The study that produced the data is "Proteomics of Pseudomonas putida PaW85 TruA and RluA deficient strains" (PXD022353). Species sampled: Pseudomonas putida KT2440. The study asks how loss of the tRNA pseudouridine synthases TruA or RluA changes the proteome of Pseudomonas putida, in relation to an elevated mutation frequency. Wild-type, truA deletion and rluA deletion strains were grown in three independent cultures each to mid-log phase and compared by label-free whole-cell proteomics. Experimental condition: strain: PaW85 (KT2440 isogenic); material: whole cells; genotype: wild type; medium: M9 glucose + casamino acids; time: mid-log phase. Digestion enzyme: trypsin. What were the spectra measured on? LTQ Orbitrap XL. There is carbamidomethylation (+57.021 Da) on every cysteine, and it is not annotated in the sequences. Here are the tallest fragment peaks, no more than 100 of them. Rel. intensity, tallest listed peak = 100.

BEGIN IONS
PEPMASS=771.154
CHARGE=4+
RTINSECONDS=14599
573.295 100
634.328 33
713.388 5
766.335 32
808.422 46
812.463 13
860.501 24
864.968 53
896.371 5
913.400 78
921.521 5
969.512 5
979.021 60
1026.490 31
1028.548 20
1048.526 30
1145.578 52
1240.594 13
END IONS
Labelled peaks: 573.295: y11++ | 913.400: b9+ | 979.021: y18++ | 864.968: y16++ | 1145.578: y11+ | 808.422: y15++ | 766.335: b8+ | 1026.490: b10+ | 1048.526: y10+ | 1028.548: y19++ | 1240.594: b12+ | 896.371: b9-NH3+ | 921.521: y17++
Best hit: NPPAGEEAFLVDLITNRVPPGVDEAAYVK
How sure: 0.90
Calculated monoisotopic mass: 3080.5819 Da | Bond coverage: 9 of 28 | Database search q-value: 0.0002 | Protein: Aconitate hydratase B (acnB, Q88KF1) | Neutral mass: 3080.587 Da | Order not fixed by the main ion series: N1-A8, T15-V18, P20-K29